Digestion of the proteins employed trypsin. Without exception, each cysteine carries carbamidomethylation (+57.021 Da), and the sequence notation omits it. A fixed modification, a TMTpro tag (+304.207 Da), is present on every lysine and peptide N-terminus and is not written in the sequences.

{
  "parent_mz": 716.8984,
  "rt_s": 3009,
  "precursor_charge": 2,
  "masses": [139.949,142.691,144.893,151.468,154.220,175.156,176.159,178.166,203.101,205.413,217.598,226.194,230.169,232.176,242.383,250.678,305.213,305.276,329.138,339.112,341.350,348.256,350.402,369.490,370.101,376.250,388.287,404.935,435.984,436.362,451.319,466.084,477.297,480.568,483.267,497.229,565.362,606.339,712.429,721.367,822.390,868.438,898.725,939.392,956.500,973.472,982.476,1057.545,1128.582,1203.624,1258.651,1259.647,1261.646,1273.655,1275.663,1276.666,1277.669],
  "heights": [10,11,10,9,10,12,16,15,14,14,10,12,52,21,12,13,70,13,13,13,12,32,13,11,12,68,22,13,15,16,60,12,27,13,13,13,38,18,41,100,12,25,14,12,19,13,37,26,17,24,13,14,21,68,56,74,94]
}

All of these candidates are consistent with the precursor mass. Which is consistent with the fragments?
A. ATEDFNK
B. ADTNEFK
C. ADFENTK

ATEDFNK, labeled A. The number of matched b and y ions is 11 for A, 4 for B and 4 for C.

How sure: 99%
Peaks accounted for: whole tag 305.213 | a1 348.256 | b1 376.250 | y1 451.319 | b2 477.297 | y2 565.362 | b3 606.339 | y3 712.429 | b4 721.367 | b5 868.438 | y5 956.500 | b6 982.476 | y6 1057.545